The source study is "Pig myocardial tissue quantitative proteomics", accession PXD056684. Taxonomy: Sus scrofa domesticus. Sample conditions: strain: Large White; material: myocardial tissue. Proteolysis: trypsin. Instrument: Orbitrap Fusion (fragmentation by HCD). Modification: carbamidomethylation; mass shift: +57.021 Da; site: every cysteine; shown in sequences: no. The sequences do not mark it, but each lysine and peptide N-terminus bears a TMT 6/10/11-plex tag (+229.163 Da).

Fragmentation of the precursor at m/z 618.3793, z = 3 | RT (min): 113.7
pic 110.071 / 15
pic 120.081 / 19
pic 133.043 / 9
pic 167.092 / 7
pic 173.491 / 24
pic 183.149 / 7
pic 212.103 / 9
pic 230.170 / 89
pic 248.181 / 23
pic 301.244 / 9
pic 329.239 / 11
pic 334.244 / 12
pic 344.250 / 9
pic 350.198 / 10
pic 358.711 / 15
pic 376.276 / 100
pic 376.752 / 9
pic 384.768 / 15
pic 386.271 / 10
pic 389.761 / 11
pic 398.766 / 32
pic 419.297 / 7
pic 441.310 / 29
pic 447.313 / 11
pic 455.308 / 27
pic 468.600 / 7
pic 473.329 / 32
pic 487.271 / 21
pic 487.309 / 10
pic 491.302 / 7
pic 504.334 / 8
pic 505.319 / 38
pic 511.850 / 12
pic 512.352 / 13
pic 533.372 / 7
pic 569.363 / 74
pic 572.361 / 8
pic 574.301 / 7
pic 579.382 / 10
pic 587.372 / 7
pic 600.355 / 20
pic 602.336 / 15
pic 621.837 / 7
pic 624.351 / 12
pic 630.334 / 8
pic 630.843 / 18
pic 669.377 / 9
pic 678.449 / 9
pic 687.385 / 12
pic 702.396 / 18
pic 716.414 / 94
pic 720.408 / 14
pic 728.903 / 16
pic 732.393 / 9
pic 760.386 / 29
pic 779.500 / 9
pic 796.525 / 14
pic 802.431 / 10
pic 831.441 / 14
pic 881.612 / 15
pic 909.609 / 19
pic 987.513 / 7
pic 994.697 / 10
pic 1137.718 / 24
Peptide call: RPLVTLLDPNEK
Match confidence: 0.99
Mods: only the fixed ones
Formula: C78[13C]8H147N19[15N]2O23
Calculated mass: 1852.1188 Da
Precursor error: -1.5 ppm
Intensity explained: 56%
Bond coverage: 7 of 11
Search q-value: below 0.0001
Labelled peaks:
212.103: int PN
230.170: whole tag
350.198: y4-NH3++
358.711: y4++
376.276: y1+
386.271: b1+
389.761: b5-H2O++
398.766: b5++
455.308: b6++
487.309: y2-H2O+
505.319: y2+
511.850: b7++
512.352: b7++ M+1
569.363: b8++
579.382: b3-NH3+
602.336: y3-NH3+
678.449: b4-NH3+
716.414: y4+
779.500: b5-NH3+
796.525: b5+
831.441: y5+
881.612: a6+
909.609: b6+
1137.718: b8+